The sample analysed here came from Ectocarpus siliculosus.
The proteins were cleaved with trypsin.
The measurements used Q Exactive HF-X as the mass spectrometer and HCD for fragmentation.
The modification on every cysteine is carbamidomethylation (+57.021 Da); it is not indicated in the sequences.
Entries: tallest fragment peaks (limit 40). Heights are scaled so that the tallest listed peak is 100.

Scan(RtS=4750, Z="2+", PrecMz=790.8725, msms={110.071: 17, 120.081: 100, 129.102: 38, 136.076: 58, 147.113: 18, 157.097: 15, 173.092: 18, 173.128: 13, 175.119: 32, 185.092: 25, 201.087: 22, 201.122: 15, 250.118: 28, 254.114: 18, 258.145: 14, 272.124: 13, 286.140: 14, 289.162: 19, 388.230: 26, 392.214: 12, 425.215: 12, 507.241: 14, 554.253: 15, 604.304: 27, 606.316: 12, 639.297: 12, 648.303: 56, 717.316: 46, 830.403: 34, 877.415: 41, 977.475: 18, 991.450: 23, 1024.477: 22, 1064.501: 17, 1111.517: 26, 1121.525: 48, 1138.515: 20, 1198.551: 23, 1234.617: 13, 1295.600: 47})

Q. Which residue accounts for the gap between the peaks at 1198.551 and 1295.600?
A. The gap comes to 97.049. The residue that fits is proline (P), residue mass 97.053.

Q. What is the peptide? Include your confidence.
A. DGLPSSFSWTDVGGR 99%

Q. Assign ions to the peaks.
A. 175.119 -> y1 +R, 289.162 -> y3 +GG, 388.230 -> y4 +V, 604.304 -> y6 +TD, 877.415 -> y8 +SW, 1024.477 -> y9 +F, 1111.517 -> y10 +S, 1198.551 -> y11 +S, 1295.600 -> y12 +P, 648.303 -> y12(2+), 286.140 -> b3 +DGL, 639.297 -> y12-H2O(2+), 258.145 -> a3, 129.102 -> int. VG-CO, 157.097 -> int. VG, 185.092 -> int. PS, 254.114 -> int. PSS-H2O, 272.124 -> int. PSS, 120.081 -> imm. F

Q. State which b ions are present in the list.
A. b3.

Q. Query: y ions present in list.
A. y1, y3, y4, y6, y8, y9, y10, y11 and y12.

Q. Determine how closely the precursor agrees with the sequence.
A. The theoretical value, m/z 790.8706, yields a relative error of +2.4 ppm.